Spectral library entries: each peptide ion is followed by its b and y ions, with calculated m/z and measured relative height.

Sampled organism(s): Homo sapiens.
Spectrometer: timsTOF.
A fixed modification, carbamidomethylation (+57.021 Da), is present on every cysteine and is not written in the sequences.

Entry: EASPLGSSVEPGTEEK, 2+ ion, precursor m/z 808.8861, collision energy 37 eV
498.256	70	b5
555.277	100	b6
660.320	72	y6
729.341	45	b8
888.431	48	y8
957.452	50	b10
975.463	51	y9
1062.495	73	y10
1119.516	49	y11

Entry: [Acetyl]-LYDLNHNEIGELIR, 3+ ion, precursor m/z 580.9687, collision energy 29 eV
434.192	35	b3
521.235	56	b8++
540.793	38	y9++
547.276	13	b4
587.351	77	y5
597.815	100	y10++
654.357	43	y11++
661.319	28	b5
700.435	21	y6
711.870	60	y12++
793.402	71	y13++
829.478	28	y7
943.521	43	y8
1041.464	18	b8
1080.580	44	y9
1194.623	29	y10

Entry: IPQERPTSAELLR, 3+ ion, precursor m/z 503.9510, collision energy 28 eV
288.203	11	y2
339.203	5	b3
361.203	4	b6++
401.287	8	y3
411.727	8	b7++
443.753	10	y8++
468.245	4	b4
521.804	10	y9++
530.330	10	y4
555.283	5	b10++
586.325	17	y10++
601.367	3	y5
611.825	13	b11++
650.354	12	y11++
688.399	11	y6
698.881	100	y12++
789.446	7	y7
886.499	5	y8
909.479	6	b8
1109.559	4	b10
1222.643	4	b11

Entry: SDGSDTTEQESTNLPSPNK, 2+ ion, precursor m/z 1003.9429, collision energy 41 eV
358.208	93	y3
542.293	62	y5
793.285	100	b8
870.468	41	y8
921.343	77	b9
957.500	36	y9
1050.386	56	b10
1086.543	43	y10
1214.601	66	y11
1465.593	39	b14

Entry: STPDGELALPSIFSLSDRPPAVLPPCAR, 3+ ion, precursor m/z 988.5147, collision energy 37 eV
539.297	30	y10++
587.231	34	b6
617.348	53	y11++
700.315	24	b7
771.352	34	b8
884.436	46	b9
891.970	82	y16++
981.489	100	b10
992.505	35	b19++
1040.554	42	y19++
1041.031	84	b20++
1077.587	76	y10
1132.615	44	y21++
1182.626	53	b23++
1189.157	83	y22++
1282.189	51	y24++
1339.702	62	y25++
1388.229	76	y26++

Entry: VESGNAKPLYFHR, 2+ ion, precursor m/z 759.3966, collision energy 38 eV
229.118	100	b2
487.215	86	b5
558.252	62	b6
686.347	79	b7
960.541	48	y7
1031.578	45	y8
1289.675	60	y11

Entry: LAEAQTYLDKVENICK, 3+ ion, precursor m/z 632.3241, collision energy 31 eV
307.143	31	y2
420.228	19	y3
534.270	21	y4
559.797	43	y9++
567.295	27	b10++
614.314	19	b6
641.329	47	y10++
663.313	44	y5
691.853	60	y11++
755.882	77	y12++
762.381	30	y6
791.401	60	y13++
855.922	100	y14++
890.476	27	y7
891.441	75	y15++
1005.489	17	b9
1005.503	17	y8
1118.587	18	y9
1281.651	23	y10

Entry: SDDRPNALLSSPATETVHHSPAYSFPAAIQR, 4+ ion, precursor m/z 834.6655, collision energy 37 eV
328.198	35	y6++
401.732	27	y7++
435.209	100	b8++
491.751	22	b9++
535.267	10	b10++
558.336	16	y5
610.825	19	y11++
655.389	39	y6
685.290	17	b6
722.870	22	y13++
756.327	20	b7
802.457	15	y7
828.397	24	b16++
869.411	14	b8
889.489	17	y8
891.458	13	y16++
982.495	19	b9
1006.503	19	y18++
1014.990	15	b19++
1042.021	11	y19++
1052.552	15	y9
1069.527	6	b10
1090.548	15	y20++
1156.559	17	b11
1177.580	40	y22++
1307.674	16	y12
1341.133	17	b25++